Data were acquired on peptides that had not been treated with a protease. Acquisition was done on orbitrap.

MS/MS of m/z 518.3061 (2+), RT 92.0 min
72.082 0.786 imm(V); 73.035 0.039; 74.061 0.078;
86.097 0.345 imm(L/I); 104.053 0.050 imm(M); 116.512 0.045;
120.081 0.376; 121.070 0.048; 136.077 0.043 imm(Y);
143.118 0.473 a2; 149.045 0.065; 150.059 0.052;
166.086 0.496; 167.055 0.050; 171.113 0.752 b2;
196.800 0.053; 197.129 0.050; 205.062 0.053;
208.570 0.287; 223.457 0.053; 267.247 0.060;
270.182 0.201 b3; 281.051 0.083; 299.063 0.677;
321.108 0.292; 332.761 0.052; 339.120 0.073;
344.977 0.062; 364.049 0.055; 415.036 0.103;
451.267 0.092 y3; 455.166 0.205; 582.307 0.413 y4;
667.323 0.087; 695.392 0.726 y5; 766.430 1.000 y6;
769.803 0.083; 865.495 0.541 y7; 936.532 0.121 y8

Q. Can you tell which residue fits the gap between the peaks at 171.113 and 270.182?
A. The peaks are 99.069 apart, matching valine (V) with residue mass 99.068.

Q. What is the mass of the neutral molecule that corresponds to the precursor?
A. From (m/z − 1.00728) × 2 we get 1034.598 Da.

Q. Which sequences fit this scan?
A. VAVALMYRL
Match confidence: near certain, 99%

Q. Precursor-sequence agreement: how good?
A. By calculation the m/z is 518.3046, which means an error of +2.9 ppm.

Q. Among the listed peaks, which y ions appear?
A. y3, y4, y5, y6, y7 and y8.